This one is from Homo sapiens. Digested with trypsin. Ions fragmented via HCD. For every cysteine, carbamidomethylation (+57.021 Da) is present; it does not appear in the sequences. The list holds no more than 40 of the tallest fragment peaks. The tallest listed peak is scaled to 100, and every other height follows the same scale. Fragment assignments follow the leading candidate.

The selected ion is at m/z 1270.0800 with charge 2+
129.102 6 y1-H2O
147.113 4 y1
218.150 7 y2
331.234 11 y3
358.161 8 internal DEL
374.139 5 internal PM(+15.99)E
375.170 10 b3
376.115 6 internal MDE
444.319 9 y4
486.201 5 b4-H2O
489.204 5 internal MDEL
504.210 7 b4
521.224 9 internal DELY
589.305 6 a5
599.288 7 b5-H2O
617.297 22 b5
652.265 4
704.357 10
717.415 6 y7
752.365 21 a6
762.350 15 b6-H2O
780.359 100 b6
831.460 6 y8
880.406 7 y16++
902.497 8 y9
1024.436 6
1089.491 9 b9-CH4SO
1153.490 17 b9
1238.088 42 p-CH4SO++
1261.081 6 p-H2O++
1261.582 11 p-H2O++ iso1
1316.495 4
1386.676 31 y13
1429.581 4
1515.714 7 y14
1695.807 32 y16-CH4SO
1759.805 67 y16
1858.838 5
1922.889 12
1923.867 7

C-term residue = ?
It is lysine (K).

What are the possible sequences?
KMDELYPM(+15.99)EPEEEANGSEILAK, almost certain

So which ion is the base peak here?
Ion: b6. m/z: 780.359. Corresponds to the first 6 residues (KMDELY), charge 1+.

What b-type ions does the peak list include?
b3, b4, b5, b6 and b9.